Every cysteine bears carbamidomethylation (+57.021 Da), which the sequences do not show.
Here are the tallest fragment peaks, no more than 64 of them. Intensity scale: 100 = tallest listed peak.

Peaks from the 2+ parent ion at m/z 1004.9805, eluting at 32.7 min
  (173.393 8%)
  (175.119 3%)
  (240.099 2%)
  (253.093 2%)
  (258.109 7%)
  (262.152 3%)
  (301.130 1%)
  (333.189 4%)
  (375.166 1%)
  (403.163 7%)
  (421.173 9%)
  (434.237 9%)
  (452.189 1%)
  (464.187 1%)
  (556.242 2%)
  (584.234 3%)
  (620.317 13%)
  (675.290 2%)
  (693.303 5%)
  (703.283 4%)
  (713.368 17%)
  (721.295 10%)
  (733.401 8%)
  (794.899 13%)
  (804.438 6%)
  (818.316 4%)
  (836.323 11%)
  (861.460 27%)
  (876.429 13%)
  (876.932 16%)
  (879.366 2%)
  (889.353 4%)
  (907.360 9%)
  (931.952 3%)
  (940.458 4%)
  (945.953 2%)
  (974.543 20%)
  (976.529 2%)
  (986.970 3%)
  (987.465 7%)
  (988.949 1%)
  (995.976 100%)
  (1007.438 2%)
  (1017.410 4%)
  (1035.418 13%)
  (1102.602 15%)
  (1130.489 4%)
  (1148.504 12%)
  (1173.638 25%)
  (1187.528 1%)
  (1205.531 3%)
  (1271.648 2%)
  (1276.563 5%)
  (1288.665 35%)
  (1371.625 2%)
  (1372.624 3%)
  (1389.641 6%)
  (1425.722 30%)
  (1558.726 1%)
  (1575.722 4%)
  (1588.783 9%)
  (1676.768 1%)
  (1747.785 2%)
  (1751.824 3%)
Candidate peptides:
- EQYYHDAQLGALWTASR, near certain
Elemental formula: C90H129N25O28; Theoretical neutral mass: 2007.9439 Da; Backbone bonds with an ion: 16 of 16; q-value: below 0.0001; Protein: Cytochrome aa3 subunit 3 (FEAC_24980, A0A0D8FRA8); Protein positions: 17-33; Protein's organism: Ferrimicrobium acidiphilum; Observed mass: 2007.946 Da; Termini: one end was not made by the enzyme
Explained peaks: 175.119 y1; 240.099 b2-H2O; 253.093 int HD; 258.109 b2; 262.152 y2; 301.130 int YH; 333.189 y3; 403.163 b3-H2O; 421.173 b3; 434.237 y4; 452.189 int HDAQ; 556.242 a4; 584.234 b4; 620.317 y5; 693.303 a5; 703.283 b5-H2O; 713.368 y13++; 721.295 b5; 733.401 y6; 794.899 y14++; 804.438 y7; 818.316 b6-H2O; 836.323 b6; 861.460 y8; 876.429 y15++; 876.932 y15++ 13C; 879.366 a7; 889.353 b7-H2O; 907.360 b7; 931.952 y16-NH3++; 940.458 y16++; 974.543 y9; 995.976 parent-H2O++; 1017.410 b8-H2O; 1035.418 b8; 1102.602 y10; 1130.489 b9-H2O; 1148.504 b9; 1173.638 y11; 1205.531 b10; 1271.648 y12-NH3; 1276.563 b11; 1288.665 y12; 1371.625 b12-H2O; 1372.624 b12-NH3; 1389.641 b12; 1425.722 y13; 1575.722 b13; 1588.783 y14; 1676.768 b14

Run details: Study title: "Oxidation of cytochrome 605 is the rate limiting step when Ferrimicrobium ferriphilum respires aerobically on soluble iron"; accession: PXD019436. The sample was taken from Ferrimicrobium acidiphilum DSM 19497. Conditions of this sample: run type: fraction series; strain: DSM 19497; material: cells; fraction: basic reverse phase fraction 11. The protein sample was treated with trypsin for digestion. Spectra were recorded on Orbitrap Fusion using HCD fragmentation.